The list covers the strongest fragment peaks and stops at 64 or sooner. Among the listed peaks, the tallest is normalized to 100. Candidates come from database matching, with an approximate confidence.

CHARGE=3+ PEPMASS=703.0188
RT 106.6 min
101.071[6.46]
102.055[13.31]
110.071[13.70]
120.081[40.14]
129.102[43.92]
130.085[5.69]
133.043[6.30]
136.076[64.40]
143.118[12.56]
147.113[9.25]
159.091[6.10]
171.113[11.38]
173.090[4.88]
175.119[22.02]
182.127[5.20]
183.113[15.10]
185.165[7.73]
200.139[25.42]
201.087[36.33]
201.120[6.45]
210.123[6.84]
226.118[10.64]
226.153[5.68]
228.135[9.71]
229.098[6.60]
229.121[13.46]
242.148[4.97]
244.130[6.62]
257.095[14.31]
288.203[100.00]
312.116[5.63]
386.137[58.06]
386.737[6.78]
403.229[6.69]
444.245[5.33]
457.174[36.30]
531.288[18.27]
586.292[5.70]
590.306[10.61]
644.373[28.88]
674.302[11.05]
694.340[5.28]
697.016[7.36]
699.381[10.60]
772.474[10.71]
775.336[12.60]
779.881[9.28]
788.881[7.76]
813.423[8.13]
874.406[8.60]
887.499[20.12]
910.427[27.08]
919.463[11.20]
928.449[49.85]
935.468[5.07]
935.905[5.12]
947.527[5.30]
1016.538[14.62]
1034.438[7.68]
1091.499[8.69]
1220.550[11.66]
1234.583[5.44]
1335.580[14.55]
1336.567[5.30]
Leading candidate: NIRDSLNDYEDKLQDLR (0.99)
Molecular formula: C88H143N27O33
Cleavages seen: 13 of 16
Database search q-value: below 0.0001
Observed mass: 2106.035 Da
Stretches of unproven order: N1-I2, R3-S5
Peak assignments: 101.07 is imm. Q | 102.06 is imm. E | 136.08 is imm. Y | 175.12 is y(1) | 200.14 is a(2) | 210.12 is b(2)-H2O | 228.14 is b(2) | 229.12 is DL internal | 242.15 is LQ internal | 244.13 is DK internal | 288.20 is y(2) | 386.74 is y(6)²⁺ | 403.23 is y(3) | 444.25 is y(7)²⁺ | 531.29 is y(4) | 586.29 is b(5) | 590.31 is y(9)²⁺ | 644.37 is y(5) | 697.02 is parent-H2O³⁺ | 699.38 is b(6) | 772.47 is y(6) | 779.88 is b(13)-H2O²⁺ | 788.88 is b(13)²⁺ | 813.42 is b(7) | 887.50 is y(7) | 910.43 is b(15)²⁺ | 928.45 is b(8) | 1016.54 is y(8) | 1091.50 is b(9) | 1220.55 is b(10) | 1335.58 is b(11)

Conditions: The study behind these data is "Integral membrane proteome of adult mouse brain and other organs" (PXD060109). Organism of origin: Mus musculus. Sample conditions: genotype: wild type; material: lung; extract: integral membrane fraction (carbonate-extracted); time: adult. The proteins underwent trypsin digestion.